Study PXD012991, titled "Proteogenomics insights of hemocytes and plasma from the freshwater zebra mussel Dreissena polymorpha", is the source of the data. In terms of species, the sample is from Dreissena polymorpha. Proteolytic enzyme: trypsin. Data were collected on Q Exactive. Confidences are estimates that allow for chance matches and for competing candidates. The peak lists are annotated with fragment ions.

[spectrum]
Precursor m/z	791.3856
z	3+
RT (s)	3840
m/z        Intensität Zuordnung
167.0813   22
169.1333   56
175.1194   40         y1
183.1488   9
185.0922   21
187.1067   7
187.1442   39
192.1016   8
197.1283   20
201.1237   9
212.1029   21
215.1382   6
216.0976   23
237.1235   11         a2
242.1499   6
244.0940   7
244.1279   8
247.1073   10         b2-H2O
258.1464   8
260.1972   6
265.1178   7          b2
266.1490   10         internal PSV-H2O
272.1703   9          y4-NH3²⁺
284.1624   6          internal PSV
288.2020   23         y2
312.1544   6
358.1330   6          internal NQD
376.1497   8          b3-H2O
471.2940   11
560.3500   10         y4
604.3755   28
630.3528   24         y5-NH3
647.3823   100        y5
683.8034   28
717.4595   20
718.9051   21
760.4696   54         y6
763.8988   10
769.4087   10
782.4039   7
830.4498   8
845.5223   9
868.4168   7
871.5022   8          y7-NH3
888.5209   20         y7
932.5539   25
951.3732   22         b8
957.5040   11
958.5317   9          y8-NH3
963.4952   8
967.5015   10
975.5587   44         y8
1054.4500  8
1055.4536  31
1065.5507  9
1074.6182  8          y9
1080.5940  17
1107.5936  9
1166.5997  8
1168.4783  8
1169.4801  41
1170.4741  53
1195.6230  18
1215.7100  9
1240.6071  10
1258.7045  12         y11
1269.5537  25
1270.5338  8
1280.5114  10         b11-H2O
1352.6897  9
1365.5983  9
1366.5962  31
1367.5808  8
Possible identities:
#1 YTEAENQDYPSVSQISTK[Carbamyl]IR	90%
Formula: C101H158N28O38
Monoisotopic mass: 2371.1292 Da
Precursor mass error: +2.4 ppm
Share of listed intensity explained: 36%
Backbone bonds with an ion: 11 of 19
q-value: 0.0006
Protein: Integrin beta (DPMN_036861, A0A9D4MDC5)
Protein positions: 175-194
Precursor neutral mass: 2371.135 Da